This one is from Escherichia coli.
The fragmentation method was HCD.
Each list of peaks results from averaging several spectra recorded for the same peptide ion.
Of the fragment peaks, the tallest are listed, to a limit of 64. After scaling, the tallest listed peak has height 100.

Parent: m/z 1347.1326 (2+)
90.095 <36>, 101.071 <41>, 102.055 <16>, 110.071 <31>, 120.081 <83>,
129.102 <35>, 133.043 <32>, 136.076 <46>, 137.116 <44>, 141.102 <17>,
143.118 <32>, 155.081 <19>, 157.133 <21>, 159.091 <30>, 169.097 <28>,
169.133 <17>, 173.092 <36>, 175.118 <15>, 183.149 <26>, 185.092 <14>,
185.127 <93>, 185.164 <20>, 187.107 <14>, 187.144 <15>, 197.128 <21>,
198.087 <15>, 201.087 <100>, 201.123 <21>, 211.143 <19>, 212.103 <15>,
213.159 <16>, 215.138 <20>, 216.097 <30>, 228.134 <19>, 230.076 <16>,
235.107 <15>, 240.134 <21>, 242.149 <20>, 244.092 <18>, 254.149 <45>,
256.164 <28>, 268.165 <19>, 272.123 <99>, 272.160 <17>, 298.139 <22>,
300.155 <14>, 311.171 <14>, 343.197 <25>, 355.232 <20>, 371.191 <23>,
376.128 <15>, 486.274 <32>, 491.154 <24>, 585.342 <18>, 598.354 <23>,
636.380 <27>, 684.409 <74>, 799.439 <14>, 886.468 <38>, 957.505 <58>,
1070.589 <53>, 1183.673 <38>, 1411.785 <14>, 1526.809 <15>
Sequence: AEAVCS(+57.02)QDAM(+57.02)DDIILASDVVMVAR(+57.02) (very low); alternatively AEAVCS(+57.02)QDAMDDIILASDVVM(+57.02)VAR(+57.02) (very low)
These differ only in where the modification sits.
Ions assigned, assuming the first:
b2: 201.087
b3: 272.123
imm Q: 101.071
a2: 173.092
a4: 343.197
b4: 371.191
imm E: 102.055